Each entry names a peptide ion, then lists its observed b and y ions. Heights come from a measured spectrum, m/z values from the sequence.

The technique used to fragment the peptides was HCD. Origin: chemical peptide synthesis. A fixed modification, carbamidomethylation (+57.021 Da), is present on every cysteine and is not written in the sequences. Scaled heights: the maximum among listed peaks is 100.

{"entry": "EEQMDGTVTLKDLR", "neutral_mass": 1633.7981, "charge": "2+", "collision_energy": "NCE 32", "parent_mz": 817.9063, "mz_values": [175.119, 259.092, 288.203, 387.151, 403.230, 501.801, 518.192, 531.325, 559.314, 624.834, 633.218, 644.409, 688.864, 745.457, 753.385, 791.288, 844.525, 945.573, 1002.594, 1117.621, 1248.662, 1347.610, 1376.720], "intensity_values": [11, 8, 100, 27, 17, 9, 2, 14, 3, 7, 3, 13, 12, 37, 5, 1, 26, 13, 57, 55, 33, 10, 5], "annotation": ["y1", "b2", "y2", "b3", "y3", "y9++", "b4", "y4", "y10++", "y11++", "b5", "y5", "y12++", "y6", "y13++", "b7", "y7", "y8", "y9", "y10", "y11", "b12", "y12"]}

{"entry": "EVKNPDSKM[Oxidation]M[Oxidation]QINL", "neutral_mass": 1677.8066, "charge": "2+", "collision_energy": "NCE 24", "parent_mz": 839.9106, "mz_values": [229.118, 246.145, 357.213, 359.229, 471.256, 660.800, 661.808, 683.336, 717.342, 725.855, 774.363, 775.389, 781.358, 898.463, 996.485, 1111.512, 1192.534, 1208.565, 1320.592, 1322.608], "intensity_values": [11, 17, 33, 6, 83, 28, 11, 28, 100, 67, 94, 44, 11, 11, 39, 6, 6, 89, 6, 44], "annotation": ["b2", "y2", "b3", "y3", "b4", "b11++", "y11++", "b6", "b12++", "y12++", "b13++", "y13++", "y6", "b8", "y8", "y9", "b10", "y10", "b11", "y11"]}

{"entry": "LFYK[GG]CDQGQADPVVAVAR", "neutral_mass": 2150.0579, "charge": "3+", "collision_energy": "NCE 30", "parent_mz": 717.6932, "mz_values": [175.119, 246.156, 261.160, 345.224, 356.229, 413.743, 416.262, 424.223, 515.330, 535.242, 563.753, 614.398, 627.782, 663.301, 666.361, 711.451, 720.814, 826.478, 864.428, 897.515, 941.419, 945.960, 1019.494, 1025.574, 1069.477, 1082.595, 1126.499, 1254.557, 1325.681, 1440.621, 1485.711], "intensity_values": [6, 5, 26, 6, 23, 1, 19, 3, 31, 2, 2, 9, 2, 1, 5, 100, 2, 27, 8, 28, 3, 13, 2, 5, 4, 9, 2, 1, 2, 2, 2], "annotation": ["y1", "y2", "b2", "y3", "y7++", "y8++", "y4", "b3", "y5", "b7++", "b8++", "y6", "b9++", "b10++", "b4", "y7", "b11++", "y8", "y15++", "y9", "b6", "y16++", "y17++", "y10", "b7", "y11", "b8", "b9", "y13", "b11", "y14"]}

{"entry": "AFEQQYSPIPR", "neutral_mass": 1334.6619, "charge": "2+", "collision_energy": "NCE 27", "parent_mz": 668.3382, "mz_values": [175.119, 219.113, 272.172, 348.155, 385.256, 430.735, 476.214, 482.309, 494.764, 559.285, 569.341, 604.273, 632.820, 732.404, 767.336, 854.368, 860.462, 988.521, 1064.505, 1117.564], "intensity_values": [7, 58, 94, 21, 4, 3, 16, 77, 8, 5, 100, 16, 4, 87, 9, 5, 53, 27, 4, 21], "annotation": ["y1", "b2", "y2", "b3", "y3", "y7++", "b4", "y4", "y8++", "y9++", "y5", "b5", "y10++", "y6", "b6", "b7", "y7", "y8", "b9", "y9"]}

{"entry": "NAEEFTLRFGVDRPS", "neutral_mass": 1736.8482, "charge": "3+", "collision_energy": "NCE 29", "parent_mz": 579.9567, "mz_values": [186.087, 315.130, 359.204, 467.249, 474.231, 523.791, 574.315, 630.321, 647.849, 712.370, 768.384, 776.891, 777.389, 812.410], "intensity_values": [13, 6, 6, 4, 2, 9, 25, 3, 37, 57, 7, 100, 39, 18], "annotation": ["b2", "b3", "y3", "y8++", "y4", "y9++", "y10++", "y6", "y11++", "y12++", "b13++", "y13++", "y7", "y14++"]}

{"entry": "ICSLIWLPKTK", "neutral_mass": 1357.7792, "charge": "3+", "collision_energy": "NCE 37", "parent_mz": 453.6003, "mz_values": [147.113, 237.158, 248.160, 274.122, 361.154, 376.255, 473.308, 474.238, 586.392, 772.472, 885.556, 998.640], "intensity_values": [7, 6, 36, 13, 42, 12, 100, 17, 16, 14, 5, 1], "annotation": ["y1", "y4++", "y2", "b2", "b3", "y3", "y4", "b4", "y5", "y6", "y7", "y8"]}

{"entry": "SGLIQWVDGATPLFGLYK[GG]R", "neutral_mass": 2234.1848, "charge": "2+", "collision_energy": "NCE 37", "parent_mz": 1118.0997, "mz_values": [145.061, 175.119, 258.145, 371.229, 417.257, 499.287, 580.320, 685.367, 693.404, 750.426, 784.435, 897.494, 1010.578, 1107.631, 1208.679, 1279.716, 1336.737, 1451.764, 1550.833, 1736.912, 1864.970], "intensity_values": [2, 16, 70, 21, 8, 8, 11, 10, 5, 28, 2, 19, 6, 100, 29, 15, 98, 66, 45, 22, 6], "annotation": ["b2", "y1", "b3", "b4", "y2", "b5", "y3", "b6", "y4", "y5", "b7", "y6", "y7", "y8", "y9", "y10", "y11", "y12", "y13", "y14", "y15"]}

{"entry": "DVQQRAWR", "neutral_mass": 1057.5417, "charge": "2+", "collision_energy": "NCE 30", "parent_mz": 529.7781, "mz_values": [175.119, 215.103, 343.161, 358.701, 361.198, 422.730, 432.235, 472.265, 627.321, 698.358, 884.437], "intensity_values": [21, 7, 4, 2, 4, 4, 7, 100, 3, 4, 9], "annotation": ["y1", "b2", "b3", "y5++", "y2", "y6++", "y3", "y7++", "b5", "b6", "b7"]}

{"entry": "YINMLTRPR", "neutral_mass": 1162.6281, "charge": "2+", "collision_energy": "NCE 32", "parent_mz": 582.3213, "mz_values": [175.119, 272.172, 277.155, 321.706, 387.226, 391.198, 428.273, 444.248, 500.790, 522.238, 529.320, 635.322, 642.405, 736.370, 773.445, 887.488, 892.471, 989.524, 1000.572], "intensity_values": [45, 66, 69, 7, 17, 90, 11, 96, 59, 18, 42, 3, 39, 4, 31, 100, 32, 11, 8], "annotation": ["y1", "y2", "b2", "y5++", "y6++", "b3", "y3", "y7++", "y8++", "b4", "y4", "b5", "y5", "b6", "y6", "y7", "b7", "b8", "y8"]}

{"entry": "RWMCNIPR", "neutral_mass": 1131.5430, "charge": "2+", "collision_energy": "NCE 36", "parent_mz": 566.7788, "mz_values": [175.119, 272.172, 317.633, 343.188, 385.256, 474.228, 499.299, 634.259, 659.329, 748.302, 790.370, 861.386, 958.439, 976.449], "intensity_values": [48, 41, 4, 4, 9, 26, 11, 24, 24, 100, 63, 46, 7, 89], "annotation": ["y1", "y2", "b4++", "b2", "y3", "b3", "y4", "b4", "y5", "b5", "y6", "b6", "b7", "y7"]}

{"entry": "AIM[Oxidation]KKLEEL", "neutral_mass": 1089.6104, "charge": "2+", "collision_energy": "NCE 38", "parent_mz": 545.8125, "mz_values": [132.102, 185.128, 261.145, 332.164, 390.187, 453.752, 460.259, 480.265, 503.271, 510.294, 588.354, 631.366, 701.438, 759.461, 830.480, 906.496], "intensity_values": [74, 100, 10, 29, 6, 35, 5, 5, 5, 14, 10, 73, 8, 64, 13, 42], "annotation": ["y1", "b2", "y2", "b3", "y3", "y7++", "b4", "b8++", "y4", "y8++", "b5", "y5", "b6", "y6", "b7", "y7"]}

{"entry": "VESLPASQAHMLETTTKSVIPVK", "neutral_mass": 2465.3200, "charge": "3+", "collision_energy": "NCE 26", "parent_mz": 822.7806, "mz_values": [147.113, 229.118, 316.150, 343.234, 429.234, 456.318, 537.332, 642.419, 792.445, 827.963, 891.993, 935.509, 971.027, 1019.554, 1062.554, 1076.096, 1119.612, 1184.133, 1315.783], "intensity_values": [2, 19, 21, 11, 6, 2, 2, 1, 2, 1, 2, 4, 4, 100, 1, 3, 26, 2, 1], "annotation": ["y1", "b2", "b3", "y3", "b4", "y4", "y10++", "y6", "y14++", "y15++", "y16++", "y17++", "y18++", "y19++", "b20++", "y20++", "y21++", "y22++", "y12"]}

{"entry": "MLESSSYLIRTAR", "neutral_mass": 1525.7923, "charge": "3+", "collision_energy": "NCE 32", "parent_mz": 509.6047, "mz_values": [175.119, 245.132, 347.204, 374.174, 446.772, 490.288, 533.804, 577.320, 641.841, 698.383], "intensity_values": [5, 9, 1, 1, 2, 3, 8, 43, 100, 37], "annotation": ["y1", "b2", "y3", "b3", "y7++", "y8++", "y9++", "y10++", "y11++", "y12++"]}